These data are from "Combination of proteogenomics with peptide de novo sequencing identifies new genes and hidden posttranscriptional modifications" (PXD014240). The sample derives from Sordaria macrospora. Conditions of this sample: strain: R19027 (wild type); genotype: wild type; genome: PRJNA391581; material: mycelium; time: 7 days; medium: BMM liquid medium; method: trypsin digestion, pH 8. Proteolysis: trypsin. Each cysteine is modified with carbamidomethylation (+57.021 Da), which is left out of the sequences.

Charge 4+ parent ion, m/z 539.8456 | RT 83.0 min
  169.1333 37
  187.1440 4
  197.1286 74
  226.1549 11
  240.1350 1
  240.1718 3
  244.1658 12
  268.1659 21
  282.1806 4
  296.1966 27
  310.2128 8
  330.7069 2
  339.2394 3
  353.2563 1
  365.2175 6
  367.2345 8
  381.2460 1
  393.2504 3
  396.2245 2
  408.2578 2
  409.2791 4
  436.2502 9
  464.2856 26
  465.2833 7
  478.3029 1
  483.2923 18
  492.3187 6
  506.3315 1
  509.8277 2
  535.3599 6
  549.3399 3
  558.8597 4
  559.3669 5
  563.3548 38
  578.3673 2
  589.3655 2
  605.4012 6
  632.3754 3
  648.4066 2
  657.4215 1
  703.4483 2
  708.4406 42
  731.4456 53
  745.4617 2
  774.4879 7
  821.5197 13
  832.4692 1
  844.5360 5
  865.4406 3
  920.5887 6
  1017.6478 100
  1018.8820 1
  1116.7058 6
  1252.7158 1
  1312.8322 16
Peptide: VPVPAVPALPVVPVLPKPAAPK - 0.98
Elemental formula: C106H178N24O23; Calculated mass: 2155.3497 Da; Precursor error: +1.7 ppm; Matched intensity: 91%; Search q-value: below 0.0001; Protein match: ubiquitinyl hydrolase 1 (SMACR_12609, A0A8S8ZXM1); Protein positions: 381-402; Organism: Sordaria macrospora; Order not shown by the fragments: V1-P2, P7-A8, P10-V11, P16-K17, P18-A20, P21-K22
Explained peaks: 169.1333 = a_2 | 197.1286 = b_2 | 226.1549 = y_2-H2O | 240.1350 = internal-PAA | 244.1658 = y_2 | 268.1659 = internal-VPA | 282.1806 = internal-PAL | 296.1966 = b_3 | 310.2128 = internal-LPV | 339.2394 = internal-LPK | 365.2175 = internal-PVPA | 367.2345 = internal-VPAV | 393.2504 = b_4 | 409.2791 = internal-LPVV | 464.2856 = b_5 | 465.2833 = internal-PKPAA | 478.3029 = internal-PALPV | 483.2923 = y_5 | 492.3187 = internal-PVVPV | 535.3599 = a_6 | 549.3399 = internal-PAVPAL | 558.8597 = y_11++ | 563.3548 = b_6 | 605.4012 = internal-PVVPVL | 648.4066 = y_13-NH3++ | 703.4483 = a_8 | 708.4406 = y_7 | 731.4456 = b_8 | 821.5197 = y_8 | 844.5360 = b_9 | 920.5887 = y_9 | 1017.6478 = y_10 | 1116.7058 = y_11 | 1312.8322 = y_13